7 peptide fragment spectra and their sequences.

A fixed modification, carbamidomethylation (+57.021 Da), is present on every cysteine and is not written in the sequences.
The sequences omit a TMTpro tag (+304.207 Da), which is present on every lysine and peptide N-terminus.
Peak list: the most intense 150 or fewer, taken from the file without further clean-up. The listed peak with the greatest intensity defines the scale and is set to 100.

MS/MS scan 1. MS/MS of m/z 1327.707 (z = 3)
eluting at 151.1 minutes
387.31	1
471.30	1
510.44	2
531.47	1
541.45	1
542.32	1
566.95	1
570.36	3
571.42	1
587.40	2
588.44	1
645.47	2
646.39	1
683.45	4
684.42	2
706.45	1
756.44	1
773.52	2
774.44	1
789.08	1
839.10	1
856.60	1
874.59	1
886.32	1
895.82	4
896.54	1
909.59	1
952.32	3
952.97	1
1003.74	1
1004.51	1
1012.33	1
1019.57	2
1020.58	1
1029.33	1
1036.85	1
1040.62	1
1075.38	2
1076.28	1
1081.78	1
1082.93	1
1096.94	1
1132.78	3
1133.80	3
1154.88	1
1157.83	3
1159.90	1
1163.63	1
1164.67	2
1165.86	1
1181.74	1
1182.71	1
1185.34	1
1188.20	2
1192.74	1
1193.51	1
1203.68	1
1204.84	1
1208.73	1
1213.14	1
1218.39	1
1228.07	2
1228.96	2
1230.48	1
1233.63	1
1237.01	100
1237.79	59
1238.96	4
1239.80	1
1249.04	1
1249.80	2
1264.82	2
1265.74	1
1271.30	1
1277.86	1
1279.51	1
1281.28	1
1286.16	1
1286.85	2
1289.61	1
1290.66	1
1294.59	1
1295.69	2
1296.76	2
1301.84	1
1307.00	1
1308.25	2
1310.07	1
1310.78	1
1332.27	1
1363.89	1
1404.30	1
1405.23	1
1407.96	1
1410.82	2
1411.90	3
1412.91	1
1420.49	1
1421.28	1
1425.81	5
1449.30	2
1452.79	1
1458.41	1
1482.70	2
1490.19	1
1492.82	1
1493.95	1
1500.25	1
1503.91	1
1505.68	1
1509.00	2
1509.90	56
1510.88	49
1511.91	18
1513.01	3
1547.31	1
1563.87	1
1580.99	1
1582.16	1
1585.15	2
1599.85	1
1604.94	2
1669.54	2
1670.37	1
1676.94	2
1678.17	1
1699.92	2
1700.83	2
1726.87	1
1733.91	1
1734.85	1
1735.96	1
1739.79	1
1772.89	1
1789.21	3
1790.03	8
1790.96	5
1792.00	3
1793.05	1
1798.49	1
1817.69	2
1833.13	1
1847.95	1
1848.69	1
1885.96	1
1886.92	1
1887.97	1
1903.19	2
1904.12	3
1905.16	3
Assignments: 1790.03 y16, 895.82 y16++, 1903.19 y17 +I, 952.32 y17++, 1188.20 y21++, 1237.01 y22++ +P, 645.47 b3 +LLN, 1132.78 b7, 1295.69 b8 +Y, 1410.82 b9 +D, 1509.90 b10 +V, 570.36 y5-NH3, 1789.21 b29-H2O++, 571.42 y5-NH3 isotope, 646.39 b3 isotope, 1133.80 b7 isotope, 1296.76 b8 isotope, 1510.88 b10 isotope, 1790.96 y16 isotope
Best hit: LLNPNYIYDVPPEFVIPLSEVTCETGETVVLR (very high)
Molecular formula: C176[13C]7H287N39[15N]2O55S
Theoretical neutral mass: 3980.0817 Da
Intensity explained: 51%
Bonds covered: 8 of 31
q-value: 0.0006
Protein's organism: Homo sapiens

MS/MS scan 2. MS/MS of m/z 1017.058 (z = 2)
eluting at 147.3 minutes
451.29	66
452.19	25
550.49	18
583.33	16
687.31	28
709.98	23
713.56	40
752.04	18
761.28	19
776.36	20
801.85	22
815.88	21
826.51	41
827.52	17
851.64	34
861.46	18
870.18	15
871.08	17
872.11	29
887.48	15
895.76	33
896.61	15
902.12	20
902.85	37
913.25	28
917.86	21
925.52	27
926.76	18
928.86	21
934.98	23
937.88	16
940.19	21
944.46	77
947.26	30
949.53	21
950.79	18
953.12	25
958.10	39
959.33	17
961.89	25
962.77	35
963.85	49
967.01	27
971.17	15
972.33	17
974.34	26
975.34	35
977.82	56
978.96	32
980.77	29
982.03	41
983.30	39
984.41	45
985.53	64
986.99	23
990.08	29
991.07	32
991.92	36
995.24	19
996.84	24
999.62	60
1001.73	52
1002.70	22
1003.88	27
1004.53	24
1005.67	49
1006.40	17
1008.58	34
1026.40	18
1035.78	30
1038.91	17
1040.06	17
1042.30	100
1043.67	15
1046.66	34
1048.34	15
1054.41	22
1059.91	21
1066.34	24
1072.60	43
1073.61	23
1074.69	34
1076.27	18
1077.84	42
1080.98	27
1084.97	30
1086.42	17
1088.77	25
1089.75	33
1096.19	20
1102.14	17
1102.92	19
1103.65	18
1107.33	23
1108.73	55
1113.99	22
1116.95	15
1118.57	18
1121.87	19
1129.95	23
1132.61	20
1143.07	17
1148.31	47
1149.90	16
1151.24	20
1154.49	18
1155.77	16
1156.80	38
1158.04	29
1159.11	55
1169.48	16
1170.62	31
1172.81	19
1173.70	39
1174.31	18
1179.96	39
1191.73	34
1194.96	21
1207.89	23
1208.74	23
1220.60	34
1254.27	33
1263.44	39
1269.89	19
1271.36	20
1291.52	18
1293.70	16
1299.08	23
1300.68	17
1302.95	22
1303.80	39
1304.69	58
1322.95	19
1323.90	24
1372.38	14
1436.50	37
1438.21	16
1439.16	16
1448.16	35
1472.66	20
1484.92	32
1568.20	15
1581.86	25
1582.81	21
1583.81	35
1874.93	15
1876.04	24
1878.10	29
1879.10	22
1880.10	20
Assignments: 451.29 y1 +K, 550.49 y2 +V, 713.56 y3 +Y, 1108.73 y6 +FTF, 1207.89 y7 +V, 1322.95 y8 +D, 1581.86 y10 +MQ, 583.33 b2 +FM, 826.51 b4 +QD, 925.52 b5 +V, 1072.60 b6 +F, 1173.70 b7 +T, 452.19 y1 isotope, 827.52 b4 isotope, 1073.61 b6 isotope
Best hit: FMQDVFTFYVK (very high)
Molecular formula: C86[13C]14H147N15[15N]4O23S
Theoretical neutral mass: 2032.0989 Da
Intensity explained: 12%
Bonds covered: 10 of 10
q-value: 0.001
Protein's organism: Homo sapiens

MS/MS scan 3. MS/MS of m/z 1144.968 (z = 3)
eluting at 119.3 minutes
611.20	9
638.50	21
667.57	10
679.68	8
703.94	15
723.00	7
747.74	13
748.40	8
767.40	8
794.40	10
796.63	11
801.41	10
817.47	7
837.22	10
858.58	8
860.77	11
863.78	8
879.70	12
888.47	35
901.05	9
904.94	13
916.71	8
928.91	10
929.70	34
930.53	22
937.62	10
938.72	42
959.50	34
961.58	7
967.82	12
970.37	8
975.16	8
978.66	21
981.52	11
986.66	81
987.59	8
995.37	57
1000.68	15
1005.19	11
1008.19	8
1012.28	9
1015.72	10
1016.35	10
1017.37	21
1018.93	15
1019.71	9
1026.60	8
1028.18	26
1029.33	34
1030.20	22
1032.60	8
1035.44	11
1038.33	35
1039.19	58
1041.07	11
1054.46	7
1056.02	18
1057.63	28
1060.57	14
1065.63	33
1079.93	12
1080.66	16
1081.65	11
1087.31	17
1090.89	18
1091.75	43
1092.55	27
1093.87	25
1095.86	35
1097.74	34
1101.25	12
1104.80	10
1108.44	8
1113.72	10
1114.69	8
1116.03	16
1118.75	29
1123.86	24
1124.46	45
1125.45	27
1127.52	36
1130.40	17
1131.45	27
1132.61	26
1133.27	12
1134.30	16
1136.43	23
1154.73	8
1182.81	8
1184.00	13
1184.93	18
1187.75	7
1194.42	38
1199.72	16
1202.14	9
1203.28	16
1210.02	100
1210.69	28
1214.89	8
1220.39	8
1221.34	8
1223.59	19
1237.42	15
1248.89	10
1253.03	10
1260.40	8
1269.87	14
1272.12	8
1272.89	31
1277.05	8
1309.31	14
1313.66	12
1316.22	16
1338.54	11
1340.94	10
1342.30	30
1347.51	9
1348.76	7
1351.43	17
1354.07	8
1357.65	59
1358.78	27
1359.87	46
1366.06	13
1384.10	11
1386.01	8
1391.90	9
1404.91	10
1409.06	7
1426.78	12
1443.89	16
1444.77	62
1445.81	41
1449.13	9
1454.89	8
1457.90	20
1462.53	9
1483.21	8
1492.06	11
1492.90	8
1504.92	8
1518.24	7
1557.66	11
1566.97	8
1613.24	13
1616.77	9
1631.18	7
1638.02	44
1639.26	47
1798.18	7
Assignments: 959.50 y5, 1060.57 y6 +T, 1357.65 y9 +PLS, 1444.77 y10 +S, 723.00 y10++, 1184.93 y18++, 1248.89 y19++ +Q, 937.62 b3 +SLK, 1065.63 b4 +Q, 638.50 b6++ +PL, 1404.91 b7 +E, 888.47 b10++ +QNQ, 938.72 b11++ +T, 995.37 b12++ +I, 1038.33 b13++ +S, 1087.31 b14++ +P, 1492.06 b21++, 929.70 b11-H2O++, 1358.78 y9 isotope, 1445.81 y10 isotope
Best hit: SLKQPLEQNQTISPLSTYEESK (very high)
Molecular formula: C133[13C]21H253N31[15N]6O49
Theoretical neutral mass: 3431.8970 Da
Intensity explained: 21%
Bonds covered: 12 of 21
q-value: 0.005
Protein's organism: Homo sapiens

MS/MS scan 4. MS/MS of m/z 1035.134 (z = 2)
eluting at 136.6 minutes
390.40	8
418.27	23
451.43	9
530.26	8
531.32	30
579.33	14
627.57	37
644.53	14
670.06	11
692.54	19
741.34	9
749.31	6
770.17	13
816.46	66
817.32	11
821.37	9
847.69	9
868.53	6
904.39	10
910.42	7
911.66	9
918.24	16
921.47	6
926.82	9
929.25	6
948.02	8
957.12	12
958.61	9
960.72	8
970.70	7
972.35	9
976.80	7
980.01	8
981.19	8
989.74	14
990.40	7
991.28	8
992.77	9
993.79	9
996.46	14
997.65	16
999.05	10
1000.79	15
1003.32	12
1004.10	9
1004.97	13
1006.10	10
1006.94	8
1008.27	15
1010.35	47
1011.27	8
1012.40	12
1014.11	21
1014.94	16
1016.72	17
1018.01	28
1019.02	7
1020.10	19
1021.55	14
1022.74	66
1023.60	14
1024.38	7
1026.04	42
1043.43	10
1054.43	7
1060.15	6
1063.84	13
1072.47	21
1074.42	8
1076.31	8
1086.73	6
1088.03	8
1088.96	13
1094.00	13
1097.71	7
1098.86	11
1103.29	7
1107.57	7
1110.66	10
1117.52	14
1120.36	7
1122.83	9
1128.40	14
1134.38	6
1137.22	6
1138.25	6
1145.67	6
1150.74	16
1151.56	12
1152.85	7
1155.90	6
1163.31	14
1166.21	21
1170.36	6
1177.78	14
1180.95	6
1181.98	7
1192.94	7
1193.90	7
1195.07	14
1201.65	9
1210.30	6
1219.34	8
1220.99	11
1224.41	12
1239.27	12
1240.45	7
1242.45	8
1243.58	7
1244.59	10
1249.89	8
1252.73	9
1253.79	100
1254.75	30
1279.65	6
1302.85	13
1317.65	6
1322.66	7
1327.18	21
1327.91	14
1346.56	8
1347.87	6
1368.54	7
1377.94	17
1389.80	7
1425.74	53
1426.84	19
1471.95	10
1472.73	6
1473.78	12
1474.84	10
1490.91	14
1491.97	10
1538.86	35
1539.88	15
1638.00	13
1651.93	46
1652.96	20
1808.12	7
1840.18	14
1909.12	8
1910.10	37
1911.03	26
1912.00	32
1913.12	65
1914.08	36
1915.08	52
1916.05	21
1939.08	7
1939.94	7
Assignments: 579.33 y5, 821.37 y7 +EI, 1253.79 y8 +K, 627.57 y8++, 1425.74 y10 +GD, 1538.86 y11 +I, 1651.93 y12 +I, 418.27 b1 +L, 531.32 b2 +I, 644.53 b3 +I, 816.46 b5 +GD, 1377.94 b7 +KE, 1490.91 b8 +I, 1638.00 b9 +F, 1808.12 b11 +GI, 1026.04 precursor-H2O++, 817.32 b5 isotope, 1254.75 y8 isotope, 1426.84 y10 isotope, 1491.97 b8 isotope, 1539.88 y11 isotope, 1652.96 y12 isotope
Best hit: LIIGDKEIFGISR (very high)
Molecular formula: C83[13C]14H163N19[15N]4O25
Theoretical neutral mass: 2068.2542 Da
Intensity explained: 28%
Bonds covered: 9 of 12
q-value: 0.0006
Protein's organism: Escherichia coli

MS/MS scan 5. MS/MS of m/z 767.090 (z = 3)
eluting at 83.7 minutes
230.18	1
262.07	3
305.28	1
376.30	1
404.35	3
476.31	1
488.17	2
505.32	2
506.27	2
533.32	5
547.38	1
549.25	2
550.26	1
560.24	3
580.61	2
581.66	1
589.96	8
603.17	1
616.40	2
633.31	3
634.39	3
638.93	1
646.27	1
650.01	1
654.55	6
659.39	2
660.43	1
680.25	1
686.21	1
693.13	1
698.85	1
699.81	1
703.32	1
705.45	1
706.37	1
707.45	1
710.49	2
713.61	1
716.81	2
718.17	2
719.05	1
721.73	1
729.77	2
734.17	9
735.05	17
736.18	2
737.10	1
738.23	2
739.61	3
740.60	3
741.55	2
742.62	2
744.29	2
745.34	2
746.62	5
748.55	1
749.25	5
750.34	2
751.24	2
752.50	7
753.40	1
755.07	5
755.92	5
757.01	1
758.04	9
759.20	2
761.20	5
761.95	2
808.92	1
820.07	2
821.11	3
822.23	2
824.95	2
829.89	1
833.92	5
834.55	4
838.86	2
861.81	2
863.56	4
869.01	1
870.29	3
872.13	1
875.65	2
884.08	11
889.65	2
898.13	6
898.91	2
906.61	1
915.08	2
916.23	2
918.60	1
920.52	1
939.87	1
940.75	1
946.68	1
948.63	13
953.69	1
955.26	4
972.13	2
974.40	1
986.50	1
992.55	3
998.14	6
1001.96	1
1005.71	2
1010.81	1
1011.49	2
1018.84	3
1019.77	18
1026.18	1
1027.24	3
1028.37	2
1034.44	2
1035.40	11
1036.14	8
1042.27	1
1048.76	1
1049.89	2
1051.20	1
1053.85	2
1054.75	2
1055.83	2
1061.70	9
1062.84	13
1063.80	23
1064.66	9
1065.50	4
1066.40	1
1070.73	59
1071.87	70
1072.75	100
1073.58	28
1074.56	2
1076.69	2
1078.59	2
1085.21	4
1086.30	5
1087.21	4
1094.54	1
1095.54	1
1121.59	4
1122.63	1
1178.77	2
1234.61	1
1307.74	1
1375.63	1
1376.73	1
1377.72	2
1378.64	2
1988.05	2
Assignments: 262.07 y2 +SR, 633.31 y5 +QNE, 654.55 y8++ +ELK, 884.08 y12++, 948.63 y13++ +E, 404.35 b1 +V, 533.32 b2 +E, 634.39 b3 +T, 863.56 b5 +QT, 992.55 b6 +E, 1121.59 b7 +E, 898.13 b10++ +LKQ, 955.26 b11++ +N, 1019.77 b12++ +E, 1062.84 b13++ +S, 745.34 b4-NH3, 589.96 y7++ or y12+++, 1122.63 b7 isotope
Best hit: VETQTEELKQNESR (very high)
Molecular formula: C84[13C]14H165N23[15N]4O35
Theoretical neutral mass: 2298.2312 Da
Intensity explained: 16%
Bonds covered: 11 of 13
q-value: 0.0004
Protein's organism: Homo sapiens

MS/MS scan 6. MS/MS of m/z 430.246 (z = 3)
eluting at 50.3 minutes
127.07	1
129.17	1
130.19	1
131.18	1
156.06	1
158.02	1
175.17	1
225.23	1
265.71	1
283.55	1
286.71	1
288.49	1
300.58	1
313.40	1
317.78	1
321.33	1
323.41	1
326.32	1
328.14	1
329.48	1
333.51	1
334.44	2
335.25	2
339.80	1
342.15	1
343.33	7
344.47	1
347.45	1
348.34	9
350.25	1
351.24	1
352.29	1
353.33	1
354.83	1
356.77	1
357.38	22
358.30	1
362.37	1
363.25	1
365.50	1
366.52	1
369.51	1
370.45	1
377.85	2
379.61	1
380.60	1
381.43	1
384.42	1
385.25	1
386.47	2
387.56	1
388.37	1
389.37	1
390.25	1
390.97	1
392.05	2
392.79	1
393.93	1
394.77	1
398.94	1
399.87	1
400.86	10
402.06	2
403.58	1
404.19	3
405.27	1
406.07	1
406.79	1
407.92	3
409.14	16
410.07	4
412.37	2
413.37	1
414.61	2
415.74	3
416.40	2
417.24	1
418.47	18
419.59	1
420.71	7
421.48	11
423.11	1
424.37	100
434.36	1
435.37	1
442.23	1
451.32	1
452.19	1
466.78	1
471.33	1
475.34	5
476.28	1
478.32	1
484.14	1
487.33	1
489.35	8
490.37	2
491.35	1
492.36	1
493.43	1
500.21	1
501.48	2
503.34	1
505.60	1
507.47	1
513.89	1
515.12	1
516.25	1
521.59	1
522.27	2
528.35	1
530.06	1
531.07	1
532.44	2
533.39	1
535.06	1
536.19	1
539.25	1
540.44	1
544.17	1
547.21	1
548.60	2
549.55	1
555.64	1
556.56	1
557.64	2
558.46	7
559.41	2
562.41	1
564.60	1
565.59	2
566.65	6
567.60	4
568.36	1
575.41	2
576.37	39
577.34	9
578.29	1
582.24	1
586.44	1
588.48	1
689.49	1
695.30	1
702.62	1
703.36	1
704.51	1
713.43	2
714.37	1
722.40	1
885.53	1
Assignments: 489.35 y4, 407.92 y7++ +THS, 404.19 b1 +V, 475.34 b2 +A, 400.86 b5++ +THS, 501.48 b7++ +SN, 348.34 b4-H2O++ or y6-H2O++, 357.38 y6++ or b4++, 576.37 y5 or b3, 424.37 precursor-H2O+++, 405.27 b1 isotope, 476.28 b2 isotope, 490.37 y4 isotope
Best hit: VATHSSNIR (very high)
Molecular formula: C48[13C]7H94N16[15N]2O17
Theoretical neutral mass: 1287.7220 Da
Intensity explained: 52%
Bonds covered: 4 of 8
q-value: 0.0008
Protein's organism: Homo sapiens

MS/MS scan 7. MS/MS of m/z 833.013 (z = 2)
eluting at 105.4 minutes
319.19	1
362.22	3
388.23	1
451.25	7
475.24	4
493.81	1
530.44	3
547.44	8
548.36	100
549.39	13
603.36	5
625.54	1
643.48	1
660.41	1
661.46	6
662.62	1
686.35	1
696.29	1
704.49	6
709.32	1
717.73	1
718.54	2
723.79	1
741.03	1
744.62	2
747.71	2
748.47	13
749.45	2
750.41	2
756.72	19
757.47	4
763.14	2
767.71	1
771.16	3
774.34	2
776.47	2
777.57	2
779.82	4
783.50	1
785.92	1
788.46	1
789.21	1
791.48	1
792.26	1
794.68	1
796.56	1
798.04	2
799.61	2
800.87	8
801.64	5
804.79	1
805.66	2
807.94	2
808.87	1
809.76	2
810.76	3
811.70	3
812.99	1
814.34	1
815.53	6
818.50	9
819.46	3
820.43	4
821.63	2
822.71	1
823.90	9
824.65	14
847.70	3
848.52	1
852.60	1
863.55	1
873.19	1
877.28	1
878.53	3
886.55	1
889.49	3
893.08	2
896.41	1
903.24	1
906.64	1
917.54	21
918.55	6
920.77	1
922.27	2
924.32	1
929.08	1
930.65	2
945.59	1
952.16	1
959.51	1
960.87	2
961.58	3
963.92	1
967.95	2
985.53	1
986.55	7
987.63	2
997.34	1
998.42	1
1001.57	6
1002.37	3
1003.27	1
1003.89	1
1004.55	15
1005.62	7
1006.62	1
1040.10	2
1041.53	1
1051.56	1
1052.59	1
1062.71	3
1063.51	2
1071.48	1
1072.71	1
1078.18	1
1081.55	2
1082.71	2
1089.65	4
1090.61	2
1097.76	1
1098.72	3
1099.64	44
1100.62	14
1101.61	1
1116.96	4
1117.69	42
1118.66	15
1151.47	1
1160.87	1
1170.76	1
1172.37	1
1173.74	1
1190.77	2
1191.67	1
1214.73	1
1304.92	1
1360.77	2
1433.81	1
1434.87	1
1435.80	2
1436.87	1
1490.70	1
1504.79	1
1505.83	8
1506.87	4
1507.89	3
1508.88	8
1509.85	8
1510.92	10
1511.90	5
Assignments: 451.25 y1 +K, 548.36 y2 +P, 661.46 y3 +I, 748.47 y4 +S, 847.70 y5 +V, 961.58 y6 +N, 1062.71 y7 +T, 1190.77 y8 +Q, 362.22 b1 +G, 475.24 b2 +L, 603.36 b3 +Q, 704.49 b4 +T, 818.50 b5 +N, 917.54 b6 +V, 1004.55 b7 +S, 1117.69 b8 +I, 530.44 y2-H2O, 986.55 b7-H2O, 1099.64 b8-H2O, 1089.65 a8, 823.90 precursor-H2O++, 549.39 y2 isotope, 662.62 y3 isotope, 749.45 y4 isotope, 819.46 b5 isotope, 848.52 y5 isotope, 918.55 b6 isotope, 1005.62 b7 isotope, 1118.66 b8 isotope, 1191.67 y8 isotope
Best hit: GLQTNVSIPK (very high)
Molecular formula: C62[13C]14H131N15[15N]4O21
Theoretical neutral mass: 1664.0118 Da
Intensity explained: 55%
Bonds covered: 9 of 9
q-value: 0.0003
Protein's organism: Homo sapiens

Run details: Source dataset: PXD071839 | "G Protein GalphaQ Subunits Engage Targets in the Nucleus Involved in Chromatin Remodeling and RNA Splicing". Taxonomy: Homo sapiens. Proximity labeling screen to identify signaling partners of the G protein alpha subunit Galphaq in HEK293A cells using TurboID fused to wild-type or constitutively active (Q209L) Galphaq, with a plasma membrane-targeted TurboID-CaaX as a non-specific control, each in triplicate. Biotinylated proteins were captured by streptavidin and quantified by TMT10plex multiplexed LC-MS/MS. Conditions of this sample: strain: HEK293A; material: cells; extract: streptavidin pulldown of biotinylated proteins; multiplexed conditions: Galphaq(Q209L)-TurboID, Galphaq(wild type)-TurboID, TurboID-CaaX control. Digestion was done with trypsin. Precursors were fragmented using CID; instrument: Orbitrap Fusion. Fragments were measured at unit resolution, so match them within 0.5 m/z.